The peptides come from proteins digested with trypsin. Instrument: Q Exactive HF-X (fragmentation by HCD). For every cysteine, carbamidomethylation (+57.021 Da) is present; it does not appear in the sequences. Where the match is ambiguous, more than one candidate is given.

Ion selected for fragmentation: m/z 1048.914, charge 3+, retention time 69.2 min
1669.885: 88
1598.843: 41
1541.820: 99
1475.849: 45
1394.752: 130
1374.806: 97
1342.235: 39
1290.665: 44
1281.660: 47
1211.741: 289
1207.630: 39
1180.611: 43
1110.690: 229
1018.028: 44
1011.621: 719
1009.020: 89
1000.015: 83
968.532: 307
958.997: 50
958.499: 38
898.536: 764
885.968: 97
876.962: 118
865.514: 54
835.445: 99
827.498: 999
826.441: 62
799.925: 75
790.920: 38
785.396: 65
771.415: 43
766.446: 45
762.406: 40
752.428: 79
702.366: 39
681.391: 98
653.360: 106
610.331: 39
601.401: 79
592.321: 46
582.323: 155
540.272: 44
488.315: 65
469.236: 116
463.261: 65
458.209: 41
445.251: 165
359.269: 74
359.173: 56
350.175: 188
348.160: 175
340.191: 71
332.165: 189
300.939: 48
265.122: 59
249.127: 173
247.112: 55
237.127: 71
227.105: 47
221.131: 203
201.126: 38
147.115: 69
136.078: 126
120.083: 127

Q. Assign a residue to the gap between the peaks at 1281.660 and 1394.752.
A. The gap is 113.092, which matches leucine or isoleucine (L/I), residue mass 113.084.

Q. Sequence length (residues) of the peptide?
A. It contains 28 residues.

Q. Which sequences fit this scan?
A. TFTIFTTRPDTLFGATYTVLAPELELVK, probability 99%

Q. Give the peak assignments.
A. 120.083 = imm F | 136.078 = imm Y | 147.115 = y1 | 201.126 = internal TV | 221.131 = a2 | 227.105 = internal PE | 237.127 = internal TY-CO | 247.112 = internal TY-H2O | 249.127 = b2 | 265.122 = internal TY | 332.165 = b3-H2O | 340.191 = internal PEL | 350.175 = b3 | 359.269 = y3 | 445.251 = b4-H2O | 463.261 = b4 | 469.236 = internal PELE | 488.315 = y4 | 582.323 = internal PELEL | 592.321 = b5-H2O | 601.401 = y5 | 610.331 = b5 | 681.391 = internal PELELV | 762.406 = b13-H2O^2+ | 771.415 = b13^2+ | 790.920 = b14-H2O^2+ | 799.925 = b14^2+ | 826.441 = b15-H2O^2+ | 827.498 = y7 | 835.445 = b15^2+ | 876.962 = b16-H2O^2+ | 885.968 = b16^2+ | 898.536 = y8 | 958.499 = b17-H2O^2+ | 958.997 = b17-H2O^2+ 13C | 968.532 = b8 | 1009.020 = b18-H2O^2+ | 1011.621 = y9 | 1018.028 = b18^2+ | 1110.690 = y10 | 1180.611 = b10 | 1211.741 = y11 | 1281.660 = b11 | 1374.806 = y12 | 1394.752 = b12 | 1475.849 = y13 | 1541.820 = b13 | 1598.843 = b14 | 1669.885 = b15

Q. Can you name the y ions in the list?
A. y1, y3, y4, y5, y7, y8, y9, y10, y11, y12 and y13.

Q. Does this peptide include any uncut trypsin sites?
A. No missed sites.

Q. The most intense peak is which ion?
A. The peak at m/z 827.498 is assigned to y7, which represents the last 7 residues (PELELVK), charge 1+.